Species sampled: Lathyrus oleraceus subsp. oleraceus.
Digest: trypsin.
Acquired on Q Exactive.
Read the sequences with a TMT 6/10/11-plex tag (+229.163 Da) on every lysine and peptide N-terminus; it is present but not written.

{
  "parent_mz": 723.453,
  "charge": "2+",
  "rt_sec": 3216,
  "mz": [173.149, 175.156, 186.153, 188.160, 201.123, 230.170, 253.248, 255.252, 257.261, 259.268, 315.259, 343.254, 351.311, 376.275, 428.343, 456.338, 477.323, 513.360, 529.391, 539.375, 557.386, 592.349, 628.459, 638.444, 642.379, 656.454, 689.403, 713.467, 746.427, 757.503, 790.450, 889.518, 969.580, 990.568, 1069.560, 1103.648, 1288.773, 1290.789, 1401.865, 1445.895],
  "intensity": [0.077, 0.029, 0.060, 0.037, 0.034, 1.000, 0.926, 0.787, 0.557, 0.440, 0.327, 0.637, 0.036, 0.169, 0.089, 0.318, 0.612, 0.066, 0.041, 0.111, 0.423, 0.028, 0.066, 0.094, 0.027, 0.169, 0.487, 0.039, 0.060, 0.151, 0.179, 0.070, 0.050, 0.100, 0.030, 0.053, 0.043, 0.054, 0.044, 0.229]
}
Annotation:
TV internal: 201.123
intact tag: 230.170
a1: 315.259
b1: 343.254
y1: 376.275
a2: 428.343
b2: 456.338
y2: 477.323
a3: 529.391
b3-H2O: 539.375
b3: 557.386
y3: 592.349
a4: 628.459
b4-H2O: 638.444
b4: 656.454
y4: 689.403
b5: 757.503
y5: 790.450
y6: 889.518
b7: 969.580
y7: 990.568
y8: 1103.648
parent: 1445.895
Peptide call: LITVTPDTK (confidence 99%)
PTMs: only the fixed ones
Chemical formula: C60[13C]8H118N12[15N]2O19
Calculated monoisotopic mass: 1444.8907 Da
Bonds covered: 8 of 8
From protein: CBS domain-containing protein cbsx3 (KIW84_021576, A0A9D5B9J6)
Location: 141-149
Species: Pisum sativum
Neutral mass: 1444.891 Da